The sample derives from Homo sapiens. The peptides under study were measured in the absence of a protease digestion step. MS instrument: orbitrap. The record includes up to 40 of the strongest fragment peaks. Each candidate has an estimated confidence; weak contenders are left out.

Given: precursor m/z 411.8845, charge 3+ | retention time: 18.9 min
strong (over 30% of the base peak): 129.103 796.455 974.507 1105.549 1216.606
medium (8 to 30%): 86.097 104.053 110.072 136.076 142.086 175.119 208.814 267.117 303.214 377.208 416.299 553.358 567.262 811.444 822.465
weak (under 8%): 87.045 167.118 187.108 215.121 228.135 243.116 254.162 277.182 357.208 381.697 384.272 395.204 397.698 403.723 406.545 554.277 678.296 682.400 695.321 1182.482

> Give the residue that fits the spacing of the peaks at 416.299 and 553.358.
The distance between the peaks is 137.059, which fits the residue mass of histidine (H), 137.059.

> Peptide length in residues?
9 residues.

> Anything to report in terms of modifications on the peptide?
No reportable modification.

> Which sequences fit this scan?
1) KMYEEHLKR | 0.99

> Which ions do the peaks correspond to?
imm(L/I) at 86.097; imm(M) at 104.053; imm(H) at 110.072; imm(Y) at 136.076; y(1) at 175.119; b(2)-NH3 at 243.116; y(4)^2 at 277.182; y(2) at 303.214; y(3) at 416.299; y(4) at 553.358; y(5) at 682.400; y(6) at 811.444; y(7) at 974.507; y(8) at 1105.549

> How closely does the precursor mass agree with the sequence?
The error is -1.5 ppm, given a calculated m/z of 411.8851.